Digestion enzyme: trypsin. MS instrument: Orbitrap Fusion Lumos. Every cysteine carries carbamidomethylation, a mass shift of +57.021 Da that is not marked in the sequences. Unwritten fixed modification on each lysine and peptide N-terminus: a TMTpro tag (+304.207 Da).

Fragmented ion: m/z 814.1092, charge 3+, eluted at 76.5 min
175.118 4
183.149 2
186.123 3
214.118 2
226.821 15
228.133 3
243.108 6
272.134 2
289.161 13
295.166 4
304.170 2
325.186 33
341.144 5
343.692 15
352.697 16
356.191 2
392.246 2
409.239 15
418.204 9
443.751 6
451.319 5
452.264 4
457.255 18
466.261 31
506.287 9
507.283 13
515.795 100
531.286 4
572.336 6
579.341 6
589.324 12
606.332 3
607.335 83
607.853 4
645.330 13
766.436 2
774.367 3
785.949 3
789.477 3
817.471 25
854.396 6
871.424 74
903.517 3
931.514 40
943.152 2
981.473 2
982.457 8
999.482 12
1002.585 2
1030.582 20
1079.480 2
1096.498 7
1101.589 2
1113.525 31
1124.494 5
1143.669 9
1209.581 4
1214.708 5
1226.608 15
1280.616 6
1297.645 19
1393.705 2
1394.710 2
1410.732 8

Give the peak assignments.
{"y1": 175.118, "y2": 289.161, "y3": 418.204, "y4": 531.286, "y5": 645.330, "y6": 774.367, "y7": 871.424, "y8": 999.482, "y9": 1113.525, "y10": 1226.608, "y11": 1297.645, "y12": 1410.732, "b1": 392.246, "b2": 506.287, "b3": 607.335, "b5": 817.471, "b6": 931.514, "b7": 1030.582, "b8": 1143.669, "b9": 1214.708, "y2-NH3": 272.134, "y7-NH3": 854.396, "y8-H2O": 981.473, "y8-NH3": 982.457, "y9-NH3": 1096.498, "y10-NH3": 1209.581, "y11-NH3": 1280.616, "y12-NH3": 1393.705, "b3-H2O": 589.324, "a3": 579.341, "a5": 789.477, "a6": 903.517, "a7": 1002.585, "int. NV-CO": 186.123, "int. NV": 214.118, "int. LN": 228.133, "int. NQ": 243.108, "int. PLN": 325.186, "int. PEN": 341.144, "int. LNQ": 356.191, "y12-NH3+i": 1394.710}

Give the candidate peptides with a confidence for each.
SNTPLNVLALNQPENIENR - 0.99